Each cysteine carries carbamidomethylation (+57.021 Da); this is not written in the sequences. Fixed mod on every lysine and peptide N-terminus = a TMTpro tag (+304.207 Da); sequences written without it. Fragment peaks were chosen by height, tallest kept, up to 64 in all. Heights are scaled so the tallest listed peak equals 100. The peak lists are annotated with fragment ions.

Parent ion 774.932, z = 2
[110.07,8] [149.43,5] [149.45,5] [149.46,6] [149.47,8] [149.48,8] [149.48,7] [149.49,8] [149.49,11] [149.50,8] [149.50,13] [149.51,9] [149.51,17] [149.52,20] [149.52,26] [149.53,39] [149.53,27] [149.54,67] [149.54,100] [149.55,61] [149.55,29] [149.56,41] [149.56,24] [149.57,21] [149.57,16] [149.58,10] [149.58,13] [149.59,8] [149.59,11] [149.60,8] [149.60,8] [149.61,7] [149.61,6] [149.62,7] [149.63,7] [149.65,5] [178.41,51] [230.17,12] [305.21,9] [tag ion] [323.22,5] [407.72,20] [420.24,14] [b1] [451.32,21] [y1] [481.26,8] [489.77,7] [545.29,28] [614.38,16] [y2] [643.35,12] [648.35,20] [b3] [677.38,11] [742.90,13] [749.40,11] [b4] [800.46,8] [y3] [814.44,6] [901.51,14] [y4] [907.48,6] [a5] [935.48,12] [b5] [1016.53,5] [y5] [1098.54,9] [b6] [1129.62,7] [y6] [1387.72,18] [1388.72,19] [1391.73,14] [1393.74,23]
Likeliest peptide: DLDTWYK
Posterior probability: 90%
Modified residues: only the fixed ones
Monoisotopic mass: 1547.8481 Da
Intensity explained: 14%
Protein match: Keratin, type I cytoskeletal 23 (KRT23, Q9C075)
Taxon: Homo sapiens

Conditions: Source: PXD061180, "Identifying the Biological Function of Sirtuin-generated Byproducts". Organism(s): Homo sapiens. Recorded for this sample: strain: HCT116; material: cell lysate; extract: soluble fraction after 48-58 °C heat gradient; multiplexed treatments: water control, O-acetyl-ADP-ribose, ADP-ribose, nicotinamide, NAD, AMP (1 mM each). Digestion was done with trypsin. Data were collected with HCD fragmentation on Orbitrap Fusion Lumos.